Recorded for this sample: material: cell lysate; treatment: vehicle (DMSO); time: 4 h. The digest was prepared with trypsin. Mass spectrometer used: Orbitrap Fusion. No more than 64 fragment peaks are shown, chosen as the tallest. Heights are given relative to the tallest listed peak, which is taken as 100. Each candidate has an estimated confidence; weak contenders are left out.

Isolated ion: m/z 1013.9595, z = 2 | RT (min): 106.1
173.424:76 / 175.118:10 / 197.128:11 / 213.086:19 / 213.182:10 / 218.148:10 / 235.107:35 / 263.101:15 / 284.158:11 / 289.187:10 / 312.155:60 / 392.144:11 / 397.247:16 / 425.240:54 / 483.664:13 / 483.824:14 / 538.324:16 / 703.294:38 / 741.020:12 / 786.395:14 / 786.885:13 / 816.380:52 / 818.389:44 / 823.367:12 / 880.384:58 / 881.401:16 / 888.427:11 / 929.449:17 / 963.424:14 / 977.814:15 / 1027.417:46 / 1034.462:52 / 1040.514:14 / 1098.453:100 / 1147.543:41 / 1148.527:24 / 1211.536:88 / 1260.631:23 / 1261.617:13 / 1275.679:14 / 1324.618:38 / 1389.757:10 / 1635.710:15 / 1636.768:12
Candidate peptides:
1. DFEPDVIIAM[+15.9949]GGGSAM[+15.9949]DAAK (confidence 99%)
Modifications: oxidation on M10 and oxidation on M16; Formula: C85H135N21O32S2; Theoretical neutral mass: 2025.9023 Da; Mass error: +1.0 ppm; Explained intensity: 71%; Stretches of unproven order: D1-F2, P4-V6, G12-D17, A19-K20
Fragment matches: 213.086 [PD internal], 218.148 [y(2)], 235.107 [a(2)], 263.101 [b(2)], 289.187 [y(3)], 312.155 [PDV internal], 392.144 [b(3)], 425.240 [PDVI internal], 538.324 [PDVII internal], 703.294 [b(6)], 816.380 [b(7)], 818.389 [y(17) 2+], 823.367 [y(9)], 880.384 [y(10)], 929.449 [b(8)], 963.424 [y(11)-CH4SO], 1027.417 [y(11)], 1034.462 [y(12)-CH4SO], 1098.453 [y(12)], 1147.543 [b(10)], 1211.536 [y(13)], 1260.631 [y(14)-CH4SO], 1324.618 [y(14)]